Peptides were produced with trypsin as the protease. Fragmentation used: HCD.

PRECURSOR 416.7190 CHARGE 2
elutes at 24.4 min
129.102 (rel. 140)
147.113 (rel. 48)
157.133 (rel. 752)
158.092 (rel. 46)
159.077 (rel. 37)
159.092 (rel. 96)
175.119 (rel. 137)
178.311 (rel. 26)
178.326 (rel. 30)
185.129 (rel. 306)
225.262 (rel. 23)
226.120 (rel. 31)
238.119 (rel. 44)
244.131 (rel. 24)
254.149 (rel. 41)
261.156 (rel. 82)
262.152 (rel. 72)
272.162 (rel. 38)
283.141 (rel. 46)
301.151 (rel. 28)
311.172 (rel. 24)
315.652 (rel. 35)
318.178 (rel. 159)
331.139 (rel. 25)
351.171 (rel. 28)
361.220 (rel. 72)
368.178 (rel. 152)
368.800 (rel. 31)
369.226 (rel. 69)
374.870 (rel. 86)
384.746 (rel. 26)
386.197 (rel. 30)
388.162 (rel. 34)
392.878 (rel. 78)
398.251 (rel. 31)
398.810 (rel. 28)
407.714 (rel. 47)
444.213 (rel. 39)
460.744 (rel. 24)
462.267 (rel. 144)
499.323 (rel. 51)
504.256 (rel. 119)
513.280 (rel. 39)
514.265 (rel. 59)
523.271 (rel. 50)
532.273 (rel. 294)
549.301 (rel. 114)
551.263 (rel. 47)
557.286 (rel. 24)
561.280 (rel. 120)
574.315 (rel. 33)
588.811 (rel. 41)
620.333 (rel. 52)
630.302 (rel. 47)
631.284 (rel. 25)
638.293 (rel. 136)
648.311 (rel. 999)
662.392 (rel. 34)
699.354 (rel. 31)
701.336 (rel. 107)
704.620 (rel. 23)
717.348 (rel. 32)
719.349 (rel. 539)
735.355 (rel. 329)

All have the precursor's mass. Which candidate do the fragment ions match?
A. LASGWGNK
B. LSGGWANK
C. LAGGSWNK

A, i.e. LASGWGNK. Per candidate, the matched b and y ions number 9 for A, 3 for B and 6 for C.

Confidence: 99%
Interpreted peaks: y(1)-H2O 129.102, y(1) 147.113, a(2) 157.133, int. AS 159.077, Imm-W 159.092, b(2) 185.129, y(2)-NH3 244.131, b(3)-H2O 254.149, y(2) 261.156, b(3) 272.162, y(3)-NH3 301.151, b(4)-H2O 311.172, y(6)-H2O++ 315.652, y(3) 318.178, int. SGW 331.139, y(7)-H2O++ 351.171, int. SGWG 388.162, prec-H2O++ 407.714, y(4) 504.256, y(5) 561.280, y(6)-H2O 630.302, y(6)-NH3 631.284, y(6) 648.311, y(7)-H2O 701.336, y(7) 719.349